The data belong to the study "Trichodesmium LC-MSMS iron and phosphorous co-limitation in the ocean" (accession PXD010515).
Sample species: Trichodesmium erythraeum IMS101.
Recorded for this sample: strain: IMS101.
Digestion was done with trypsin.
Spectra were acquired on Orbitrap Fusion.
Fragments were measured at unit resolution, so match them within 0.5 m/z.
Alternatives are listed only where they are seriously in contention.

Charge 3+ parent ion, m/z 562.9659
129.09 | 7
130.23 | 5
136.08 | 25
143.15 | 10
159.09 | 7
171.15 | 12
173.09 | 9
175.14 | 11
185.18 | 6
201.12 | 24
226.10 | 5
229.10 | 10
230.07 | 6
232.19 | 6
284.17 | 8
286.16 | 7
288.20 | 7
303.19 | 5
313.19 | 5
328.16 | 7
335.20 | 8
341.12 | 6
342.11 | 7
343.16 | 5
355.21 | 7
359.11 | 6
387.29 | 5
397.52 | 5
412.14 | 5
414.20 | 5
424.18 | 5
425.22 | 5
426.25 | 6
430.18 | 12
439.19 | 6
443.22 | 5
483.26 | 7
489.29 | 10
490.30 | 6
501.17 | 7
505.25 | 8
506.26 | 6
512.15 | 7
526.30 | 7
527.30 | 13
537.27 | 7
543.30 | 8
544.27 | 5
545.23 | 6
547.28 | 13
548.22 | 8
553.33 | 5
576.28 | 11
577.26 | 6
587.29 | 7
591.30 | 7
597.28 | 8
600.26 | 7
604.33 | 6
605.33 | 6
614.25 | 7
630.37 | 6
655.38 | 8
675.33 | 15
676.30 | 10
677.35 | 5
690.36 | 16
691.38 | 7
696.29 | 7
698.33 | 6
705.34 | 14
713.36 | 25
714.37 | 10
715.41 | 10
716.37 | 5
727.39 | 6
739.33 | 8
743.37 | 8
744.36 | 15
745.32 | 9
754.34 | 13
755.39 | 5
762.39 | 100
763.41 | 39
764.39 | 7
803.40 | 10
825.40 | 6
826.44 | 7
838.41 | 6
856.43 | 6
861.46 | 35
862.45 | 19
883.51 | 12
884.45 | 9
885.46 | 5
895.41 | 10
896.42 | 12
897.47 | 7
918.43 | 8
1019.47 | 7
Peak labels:
m/z 175.14: y1
m/z 288.20: y2
m/z 387.29: y3
m/z 547.28: y4
m/z 705.34: y6
m/z 762.39: y7
m/z 861.46: y8
m/z 171.15: b2
m/z 284.17: b3
m/z 355.21: b4
m/z 713.36: b7
m/z 826.44: b8
m/z 630.37: y5-H2O
m/z 744.36: y7-H2O
m/z 696.29: b7-NH3
m/z 143.15: a2
m/z 714.37: b7 isotope
m/z 763.41: y7 isotope
m/z 862.45: y8 isotope
Proposed sequence: VAIAENDLVGGTC(+57.02)VIR
Confidence: 99%
Chemical formula: C71H123N21O24S
Theoretical neutral mass: 1685.8771 Da
Mass error: -0.7 ppm
Share of listed intensity explained: 36%
Bonds covered: 11 of 15
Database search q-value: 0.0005
Protein's organism: Trichodesmium erythraeum
Precursor neutral mass: 1685.876 Da
Order not shown by the fragments: V1-A2, E5-D7, G11-T12